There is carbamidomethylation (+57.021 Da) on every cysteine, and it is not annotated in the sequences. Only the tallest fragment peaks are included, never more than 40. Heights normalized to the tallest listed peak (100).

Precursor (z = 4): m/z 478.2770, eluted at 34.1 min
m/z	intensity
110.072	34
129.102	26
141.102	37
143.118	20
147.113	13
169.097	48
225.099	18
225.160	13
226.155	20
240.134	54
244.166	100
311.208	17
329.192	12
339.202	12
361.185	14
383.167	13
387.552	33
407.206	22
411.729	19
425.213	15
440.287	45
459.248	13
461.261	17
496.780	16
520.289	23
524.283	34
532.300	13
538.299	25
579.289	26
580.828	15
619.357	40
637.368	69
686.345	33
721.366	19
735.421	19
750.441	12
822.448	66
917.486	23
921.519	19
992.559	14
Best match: ISHSIVLPAAVSSAHPVPK
Confidence in the match: 0.99
Modifications: none
Molecular formula: C87H144N24O24
Observed mass: 1909.079 Da
Residues the ladder does not order: I1-S4, S13-H15, P16-V17
Fragment annotation: immonium H = 110.072; y1-H2O = 129.102; int(PA-CO) = 141.102; y1 = 147.113; int(PA) = 169.097; int(SH) = 225.099; y2-H2O = 226.155; int(PAA) = 240.134; y2 = 244.166; int(PAAV) = 339.202; int(SSAH) = 383.167; y12^3 = 387.552; b4-H2O = 407.206; y8^2 = 411.729; b4 = 425.213; y4 = 440.287; y9^2 = 461.261; y10^2 = 496.780; b5-H2O = 520.289; y11^2 = 532.300; b5 = 538.299; y12^2 = 580.828; b6-H2O = 619.357; b6 = 637.368; y7 = 735.421; b7 = 750.441; y8 = 822.448; y9 = 921.519; y10 = 992.559

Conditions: The biological source of the sample is Homo sapiens. The experiment used HCD for fragmentation.